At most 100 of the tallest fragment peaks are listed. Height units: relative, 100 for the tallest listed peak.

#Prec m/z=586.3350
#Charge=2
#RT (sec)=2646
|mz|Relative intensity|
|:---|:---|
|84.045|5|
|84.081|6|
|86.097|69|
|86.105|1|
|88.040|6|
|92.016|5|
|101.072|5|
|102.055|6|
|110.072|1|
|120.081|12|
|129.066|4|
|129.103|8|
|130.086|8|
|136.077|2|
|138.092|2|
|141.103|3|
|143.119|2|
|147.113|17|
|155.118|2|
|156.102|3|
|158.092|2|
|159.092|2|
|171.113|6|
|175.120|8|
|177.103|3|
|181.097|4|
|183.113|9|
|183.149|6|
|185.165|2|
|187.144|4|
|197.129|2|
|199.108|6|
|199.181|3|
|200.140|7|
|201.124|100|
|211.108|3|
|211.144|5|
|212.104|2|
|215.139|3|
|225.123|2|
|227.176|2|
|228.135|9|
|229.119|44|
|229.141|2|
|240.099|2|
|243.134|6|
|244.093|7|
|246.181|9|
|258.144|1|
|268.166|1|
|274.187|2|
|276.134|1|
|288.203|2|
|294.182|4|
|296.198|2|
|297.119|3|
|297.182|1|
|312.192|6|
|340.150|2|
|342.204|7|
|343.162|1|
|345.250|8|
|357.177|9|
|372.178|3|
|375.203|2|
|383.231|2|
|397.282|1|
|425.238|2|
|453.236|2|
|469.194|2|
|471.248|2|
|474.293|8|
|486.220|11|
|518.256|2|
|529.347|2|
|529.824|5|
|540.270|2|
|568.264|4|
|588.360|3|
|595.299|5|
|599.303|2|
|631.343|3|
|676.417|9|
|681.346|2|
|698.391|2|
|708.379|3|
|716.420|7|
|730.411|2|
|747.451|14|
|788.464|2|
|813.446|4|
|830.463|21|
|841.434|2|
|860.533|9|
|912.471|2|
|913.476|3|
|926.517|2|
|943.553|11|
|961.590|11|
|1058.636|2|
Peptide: DLLNELEVVK (very high)
Mods: none
Formula: C52H90N12O18
Monoisotopic mass: 1170.6496 Da
Mass error: +5.0 ppm
Explained intensity: 64%
Fragment assignments: 201.124 [a2+] | 86.097 [imm. L/I] | 229.119 [b2+] | 830.463 [y7+] | 147.113 [y1+] | 486.220 [int. NELE] | 943.553 [y8+] | 246.181 [y2+] | 357.177 [int. LNE] | 228.135 [int. LN] | 474.293 [y4+] | 130.086 [y1-NH3+] | 345.250 [y3+] | 129.103 [y1-H2O+] | 200.140 [int. LN-CO] | 244.093 [int. NE] | 342.204 [b3+] | 716.420 [y6+] | 88.040 [a1+] | 84.081 [imm. K-NH3] | 243.134 [int. EL] | 102.055 [imm. E] | 84.045 [imm. E-H2O] | 568.264 [b5-NH3+] | 199.181 [int. LL-CO] | 372.178 [int. ELE] | 211.108 [b2-H2O+] | 215.139 [int. EL-CO] | 227.176 [int. LL] | 681.346 [b6-NH3+] | 926.517 [y8-NH3+] | 229.141 [int. LN M+1] | 471.248 [int. ELEV] | 225.123 [int. EL-H2O]

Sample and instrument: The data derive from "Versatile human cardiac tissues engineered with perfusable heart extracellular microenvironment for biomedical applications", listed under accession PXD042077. The sample material stems from Sus scrofa domesticus. Conditions of this sample: material: decellularized heart extracellular matrix hydrogel. Enzyme: trypsin. Instrument = Q Exactive HF; fragmentation = HCD.